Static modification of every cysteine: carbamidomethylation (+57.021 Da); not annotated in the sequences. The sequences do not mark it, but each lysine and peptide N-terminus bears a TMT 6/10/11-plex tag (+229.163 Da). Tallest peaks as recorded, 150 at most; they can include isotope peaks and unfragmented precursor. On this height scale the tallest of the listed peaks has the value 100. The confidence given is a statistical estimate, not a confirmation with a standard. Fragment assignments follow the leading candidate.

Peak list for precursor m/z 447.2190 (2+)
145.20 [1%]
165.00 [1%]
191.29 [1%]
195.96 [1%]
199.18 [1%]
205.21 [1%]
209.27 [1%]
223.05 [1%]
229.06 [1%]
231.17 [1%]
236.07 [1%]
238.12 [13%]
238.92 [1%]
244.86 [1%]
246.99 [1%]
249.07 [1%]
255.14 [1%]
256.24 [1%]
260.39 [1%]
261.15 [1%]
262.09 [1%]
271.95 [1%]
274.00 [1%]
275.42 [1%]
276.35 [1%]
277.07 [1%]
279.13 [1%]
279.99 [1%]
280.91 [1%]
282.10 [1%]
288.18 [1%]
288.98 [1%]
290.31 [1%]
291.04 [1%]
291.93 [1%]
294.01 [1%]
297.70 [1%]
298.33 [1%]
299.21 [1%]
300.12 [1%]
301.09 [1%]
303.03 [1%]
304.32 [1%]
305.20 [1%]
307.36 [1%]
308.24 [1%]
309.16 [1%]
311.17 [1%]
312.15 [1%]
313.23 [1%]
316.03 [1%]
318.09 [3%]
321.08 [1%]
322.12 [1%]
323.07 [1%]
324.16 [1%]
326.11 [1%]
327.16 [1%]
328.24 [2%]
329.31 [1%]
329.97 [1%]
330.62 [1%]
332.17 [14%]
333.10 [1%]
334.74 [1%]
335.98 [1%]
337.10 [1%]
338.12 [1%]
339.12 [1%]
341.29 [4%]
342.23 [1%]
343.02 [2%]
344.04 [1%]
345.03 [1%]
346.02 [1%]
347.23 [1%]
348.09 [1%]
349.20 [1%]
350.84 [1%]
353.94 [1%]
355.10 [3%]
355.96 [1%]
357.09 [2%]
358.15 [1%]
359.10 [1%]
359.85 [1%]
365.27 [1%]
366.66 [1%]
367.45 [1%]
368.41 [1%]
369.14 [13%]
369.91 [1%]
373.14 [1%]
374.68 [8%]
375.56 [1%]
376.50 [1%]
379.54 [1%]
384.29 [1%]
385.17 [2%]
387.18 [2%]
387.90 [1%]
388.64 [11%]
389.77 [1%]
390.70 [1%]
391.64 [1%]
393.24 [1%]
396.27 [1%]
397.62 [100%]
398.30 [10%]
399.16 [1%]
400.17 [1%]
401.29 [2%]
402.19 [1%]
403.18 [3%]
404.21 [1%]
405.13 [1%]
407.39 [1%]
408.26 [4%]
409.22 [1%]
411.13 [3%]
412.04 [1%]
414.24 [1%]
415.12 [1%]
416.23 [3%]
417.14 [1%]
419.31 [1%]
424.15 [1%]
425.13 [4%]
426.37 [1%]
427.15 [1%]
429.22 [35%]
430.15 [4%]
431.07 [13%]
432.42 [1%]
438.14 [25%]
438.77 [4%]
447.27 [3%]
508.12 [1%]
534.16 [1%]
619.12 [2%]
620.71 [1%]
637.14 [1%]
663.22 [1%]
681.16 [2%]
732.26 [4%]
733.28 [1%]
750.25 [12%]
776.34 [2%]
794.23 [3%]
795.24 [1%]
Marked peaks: none made
Interpretation: unassigned

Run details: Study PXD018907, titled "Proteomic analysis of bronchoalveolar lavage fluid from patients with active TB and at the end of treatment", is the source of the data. Organism of origin: Homo sapiens. Recorded for this sample: material: bronchoalveolar lavage fluid supernatant; mixed groups: active TB pretreatment and end of treatment in one TMT set; extract: albumin and IgG depleted, C18 StageTip fractionated peptides; fraction: fraction 2. The peptides come from proteins digested with trypsin. The measurements used Orbitrap Fusion Lumos as the mass spectrometer and CID for fragmentation. Expect fragment mass errors of up to 0.5 m/z.